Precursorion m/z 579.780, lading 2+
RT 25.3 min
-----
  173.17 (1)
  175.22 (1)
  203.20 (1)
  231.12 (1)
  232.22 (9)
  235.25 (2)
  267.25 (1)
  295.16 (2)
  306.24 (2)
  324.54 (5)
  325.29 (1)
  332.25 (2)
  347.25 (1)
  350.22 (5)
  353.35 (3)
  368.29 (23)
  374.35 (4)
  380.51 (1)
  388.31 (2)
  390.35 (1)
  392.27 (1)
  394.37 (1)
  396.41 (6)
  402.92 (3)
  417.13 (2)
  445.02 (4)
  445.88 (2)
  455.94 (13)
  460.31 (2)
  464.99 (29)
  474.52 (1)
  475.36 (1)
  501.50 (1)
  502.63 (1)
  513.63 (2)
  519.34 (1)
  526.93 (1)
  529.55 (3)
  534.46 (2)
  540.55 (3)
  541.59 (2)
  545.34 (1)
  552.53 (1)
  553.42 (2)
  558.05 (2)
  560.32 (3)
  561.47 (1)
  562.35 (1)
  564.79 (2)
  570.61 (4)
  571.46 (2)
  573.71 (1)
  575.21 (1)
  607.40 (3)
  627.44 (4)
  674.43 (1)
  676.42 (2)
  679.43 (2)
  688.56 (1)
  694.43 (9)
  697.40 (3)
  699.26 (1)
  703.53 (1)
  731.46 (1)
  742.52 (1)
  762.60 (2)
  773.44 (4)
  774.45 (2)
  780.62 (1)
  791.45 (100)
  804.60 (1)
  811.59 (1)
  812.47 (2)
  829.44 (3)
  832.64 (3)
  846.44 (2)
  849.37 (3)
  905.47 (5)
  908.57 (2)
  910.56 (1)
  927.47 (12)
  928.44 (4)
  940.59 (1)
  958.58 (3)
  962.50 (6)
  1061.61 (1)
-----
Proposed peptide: TEHPSFIDGR
Posterior probability: 99%
Modified residues: none; Theoretical neutral mass: 1157.5465 Da; Explained intensity: 60%; Backbone bonds with an ion: 6 of 9
Assignments: 232.22 -> y2+; 607.40 -> y5+; 694.43 -> y6+; 791.45 -> y7+; 396.41 -> y7++; 464.99 -> y8++; 368.29 -> b3+; 812.47 -> b7+; 927.47 -> b8+; 676.42 -> y6-H2O+; 773.44 -> y7-H2O+; 455.94 -> y8-H2O++; 350.22 -> b3-H2O+

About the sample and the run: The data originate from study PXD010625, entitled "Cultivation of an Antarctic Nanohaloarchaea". Experimental condition: run type: fraction series; organism: Candidatus Nanohaloarchaeum antarcticus with Halorubrum lacusprofundi (enrichment co-culture); material: cells (whole cell protein extract); extract: SDS-PAGE gel slice, in-gel trypsin digest; fraction: gel slice 95-175 kDa. Enzyme: trypsin. Acquisition was done on Orbitrap Fusion Lumos. Fragments were measured at unit resolution, so match them within 0.5 m/z.